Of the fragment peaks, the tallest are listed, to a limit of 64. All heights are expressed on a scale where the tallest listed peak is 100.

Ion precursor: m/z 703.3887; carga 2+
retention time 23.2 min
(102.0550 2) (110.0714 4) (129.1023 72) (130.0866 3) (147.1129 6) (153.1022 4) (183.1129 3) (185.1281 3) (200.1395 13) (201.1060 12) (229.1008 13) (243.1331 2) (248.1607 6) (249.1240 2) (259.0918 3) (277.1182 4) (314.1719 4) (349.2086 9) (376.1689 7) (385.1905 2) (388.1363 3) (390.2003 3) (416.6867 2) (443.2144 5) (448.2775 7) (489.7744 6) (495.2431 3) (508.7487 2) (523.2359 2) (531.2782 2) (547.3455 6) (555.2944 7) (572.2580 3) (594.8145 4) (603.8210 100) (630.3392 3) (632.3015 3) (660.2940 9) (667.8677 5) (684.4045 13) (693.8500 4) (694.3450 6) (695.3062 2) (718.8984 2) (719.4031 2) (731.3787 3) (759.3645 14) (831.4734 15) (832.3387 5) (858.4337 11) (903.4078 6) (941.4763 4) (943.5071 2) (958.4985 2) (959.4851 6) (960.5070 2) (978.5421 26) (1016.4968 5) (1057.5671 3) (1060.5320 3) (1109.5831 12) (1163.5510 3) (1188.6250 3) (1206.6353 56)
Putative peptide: AKPMFFHVVTTK
Confidence: 0.99
Next best: none in contention
Mass error: +2.9 ppm
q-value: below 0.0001
Source protein: Signal peptidase I (Celly_0251, F0RH48)
Location: 281-292
Annotated peaks: 147.1129 y1 +K, 248.1607 y2 +T, 349.2086 y3 +T, 448.2775 y4 +V, 547.3455 y5 +V, 684.4045 y6 +H, 831.4734 y7 +F, 978.5421 y8 +F, 489.7744 y8²⁺, 1109.5831 y9 +M, 555.2944 y9²⁺, 1206.6353 y10 +P, 603.8210 y10²⁺, 667.8677 y11²⁺ +K, 200.1395 b2 +AK, 958.4985 b8, 1057.5671 b9 +V, 630.3392 b11²⁺ +TT, 129.1023 y1-H2O, 130.0866 y1-NH3, 1188.6250 y10-H2O, 594.8145 y10-H2O²⁺, 183.1129 b2-NH3, 941.4763 b8-NH3, 201.1060 int. PM-CO, 229.1008 int. PM, 376.1689 int. PMF, 523.2359 int. PMFF, 660.2940 int. PMFFH, 759.3645 int. PMFFHV, 110.0714 immonium H

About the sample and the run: Species listed for the study: Cellulophaga lytica and Pseudosulfitobacter pseudonitzschiae. Experimental condition: material: cells from agar colonies; medium: RMAR agar (1.2% agar). The digesting enzyme was trypsin. The instrument in this experiment was Orbitrap Exploris 480; ions were fragmented by HCD.